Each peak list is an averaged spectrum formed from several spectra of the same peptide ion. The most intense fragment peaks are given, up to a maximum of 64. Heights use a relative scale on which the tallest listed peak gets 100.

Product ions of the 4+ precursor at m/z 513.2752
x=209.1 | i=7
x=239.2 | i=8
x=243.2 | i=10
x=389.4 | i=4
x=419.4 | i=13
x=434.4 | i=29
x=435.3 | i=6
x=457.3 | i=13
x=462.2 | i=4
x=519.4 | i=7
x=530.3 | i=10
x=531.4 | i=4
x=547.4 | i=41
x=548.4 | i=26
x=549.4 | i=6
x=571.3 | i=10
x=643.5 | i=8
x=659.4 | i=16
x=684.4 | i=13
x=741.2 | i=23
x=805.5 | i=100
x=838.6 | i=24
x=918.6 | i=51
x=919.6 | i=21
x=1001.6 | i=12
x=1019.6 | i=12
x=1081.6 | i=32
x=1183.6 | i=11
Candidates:
#1 LAFTHANITYLEELMRK [0.90]
Chemical formula: C93H148N24O26S
Theoretical neutral mass: 2049.0717 Da
Matched intensity: 64%
Marked peaks: 805.5 y6, 918.6 y7, 547.4 y4, 1081.6 y8, 434.4 y3, 741.2 y12++, 919.6 y7 isotope, 659.4 y5-NH3, 530.3 y4-NH3, 435.3 y3 isotope, 531.4 y4-NH3 isotope

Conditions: The sample was obtained from Zea mays. The fragmentation method was HCD. The fragment scans are low resolution (about ±0.5 m/z).